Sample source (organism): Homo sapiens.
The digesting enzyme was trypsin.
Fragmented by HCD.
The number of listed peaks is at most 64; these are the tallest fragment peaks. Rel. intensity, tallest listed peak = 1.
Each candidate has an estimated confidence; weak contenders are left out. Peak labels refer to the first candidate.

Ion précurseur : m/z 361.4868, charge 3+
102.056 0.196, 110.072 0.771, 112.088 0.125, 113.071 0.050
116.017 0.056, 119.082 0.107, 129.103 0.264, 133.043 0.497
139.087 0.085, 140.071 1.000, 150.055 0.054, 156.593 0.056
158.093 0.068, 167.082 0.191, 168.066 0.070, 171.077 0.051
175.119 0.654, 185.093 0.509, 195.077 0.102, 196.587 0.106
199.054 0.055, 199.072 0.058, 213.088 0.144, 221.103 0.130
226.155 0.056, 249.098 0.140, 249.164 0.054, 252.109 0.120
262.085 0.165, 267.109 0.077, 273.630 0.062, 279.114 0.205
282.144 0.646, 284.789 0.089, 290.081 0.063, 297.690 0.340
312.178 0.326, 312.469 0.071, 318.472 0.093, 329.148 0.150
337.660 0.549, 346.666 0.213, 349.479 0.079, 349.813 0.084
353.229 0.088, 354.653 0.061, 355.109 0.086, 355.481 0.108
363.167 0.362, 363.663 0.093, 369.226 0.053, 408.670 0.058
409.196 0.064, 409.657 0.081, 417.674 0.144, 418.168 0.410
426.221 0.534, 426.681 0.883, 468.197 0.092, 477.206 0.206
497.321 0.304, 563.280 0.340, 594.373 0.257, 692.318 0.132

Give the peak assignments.
- a1, 102.056
- immonium H, 110.072
- immonium R-NH3, 112.088
- immonium C(cam), 133.043
- y2^2+, 156.593
- y1-NH3, 158.093
- y1, 175.119
- b2-H2O, 213.088
- int EH-H2O, 249.098
- int HN, 252.109
- int TC(cam), 262.085
- int EH, 267.109
- y4-NH3^2+, 273.630
- y4^2+, 282.144
- y6^3+, 284.789
- int C(cam)E, 290.081
- y2, 312.178
- y7^3+, 318.472
- y5-H2O^2+, 337.660
- y5^2+, 346.666
- precursor-H2O^3+, 355.481
- y3-NH3, 409.196
- y6-H2O^2+, 417.674
- y6-NH3^2+, 418.168
- y3, 426.221
- y6^2+, 426.681
- y7-H2O^2+, 468.197
- y7^2+, 477.206
- y4, 563.280
- y5, 692.318

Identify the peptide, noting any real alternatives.
ETC(cam)EHNHR (99%)